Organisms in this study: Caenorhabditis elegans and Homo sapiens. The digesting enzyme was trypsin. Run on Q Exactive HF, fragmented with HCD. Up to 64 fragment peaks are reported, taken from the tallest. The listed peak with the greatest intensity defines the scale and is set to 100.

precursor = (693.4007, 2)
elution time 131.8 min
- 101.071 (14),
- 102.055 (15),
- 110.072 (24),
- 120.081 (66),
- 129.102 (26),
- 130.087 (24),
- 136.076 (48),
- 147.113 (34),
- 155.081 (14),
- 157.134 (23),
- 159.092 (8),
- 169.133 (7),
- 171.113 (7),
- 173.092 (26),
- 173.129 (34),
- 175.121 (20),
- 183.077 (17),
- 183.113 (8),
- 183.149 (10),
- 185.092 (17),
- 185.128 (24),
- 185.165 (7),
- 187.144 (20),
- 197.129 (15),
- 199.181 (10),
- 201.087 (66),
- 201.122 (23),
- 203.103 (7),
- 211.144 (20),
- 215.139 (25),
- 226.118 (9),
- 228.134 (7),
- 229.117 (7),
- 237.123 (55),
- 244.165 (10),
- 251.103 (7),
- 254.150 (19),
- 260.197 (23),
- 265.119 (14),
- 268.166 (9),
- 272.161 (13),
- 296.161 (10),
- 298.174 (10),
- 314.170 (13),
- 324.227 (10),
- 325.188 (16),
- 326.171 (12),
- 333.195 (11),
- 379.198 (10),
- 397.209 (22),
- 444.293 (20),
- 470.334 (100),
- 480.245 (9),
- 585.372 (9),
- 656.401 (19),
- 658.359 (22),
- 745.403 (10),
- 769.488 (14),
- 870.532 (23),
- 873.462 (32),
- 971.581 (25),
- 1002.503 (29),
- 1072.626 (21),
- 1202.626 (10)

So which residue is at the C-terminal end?
K, lysine.

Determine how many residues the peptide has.
Residues: 13.

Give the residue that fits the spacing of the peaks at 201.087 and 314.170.
gap=113.083; residue=leucine or isoleucine (L/I); residue mass=113.084

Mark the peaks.
y1 = 147.113, y2 = 260.197, y4 = 470.334, y6 = 656.401, y7 = 769.488, y8 = 870.532, y9 = 971.581, y10 = 1072.626, b2 = 201.087, b3 = 314.170, y1-H2O = 129.102, y1-NH3 = 130.087, b2-H2O = 183.077, b3-H2O = 296.161, b4-H2O = 397.209, a1 = 102.055, a2 = 173.092, PLL internal = 324.227, DPL internal = 326.171

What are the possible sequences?
1. EALTTTLADPLLK [0.99]
Likely co-fragmented peptide: LASIEGAWDGVIR (2+, m/z 693.87): y1 = 175.121, b2 = 185.128, b3 = 272.161, y4 = 444.293, y6 = 745.403, y8 = 873.462, y9 = 1002.503, y11 = 1202.626